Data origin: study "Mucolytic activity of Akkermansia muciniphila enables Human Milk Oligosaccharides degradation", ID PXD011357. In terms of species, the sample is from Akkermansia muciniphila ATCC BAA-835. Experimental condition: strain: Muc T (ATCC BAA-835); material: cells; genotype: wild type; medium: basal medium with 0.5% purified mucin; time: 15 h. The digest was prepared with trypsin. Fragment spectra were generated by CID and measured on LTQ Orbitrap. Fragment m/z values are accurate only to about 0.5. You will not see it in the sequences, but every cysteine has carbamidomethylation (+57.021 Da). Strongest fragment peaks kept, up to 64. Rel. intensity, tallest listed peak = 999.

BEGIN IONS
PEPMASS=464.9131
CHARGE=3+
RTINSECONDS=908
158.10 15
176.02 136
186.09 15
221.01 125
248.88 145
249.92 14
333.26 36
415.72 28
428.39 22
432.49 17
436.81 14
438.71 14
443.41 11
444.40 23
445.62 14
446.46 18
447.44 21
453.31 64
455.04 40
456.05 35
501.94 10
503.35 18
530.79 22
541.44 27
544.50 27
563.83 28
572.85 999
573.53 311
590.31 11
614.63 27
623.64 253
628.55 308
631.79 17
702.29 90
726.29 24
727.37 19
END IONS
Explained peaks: y3 at 333.26, y10^2 at 544.50, y11^2 at 572.85, y12^2 at 623.64, b2 at 248.88, b10^2 at 530.79, y4-H2O at 428.39, y11-H2O^2 at 563.83, a2 at 221.01
Rank 1: FTGERPTTGLGTR (near certain, 99%)
Mods: none
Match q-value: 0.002
Taxon: Akkermansia muciniphila
Measured neutral mass: 1391.717 Da
Order taken from the database: E4-L10, G11-R13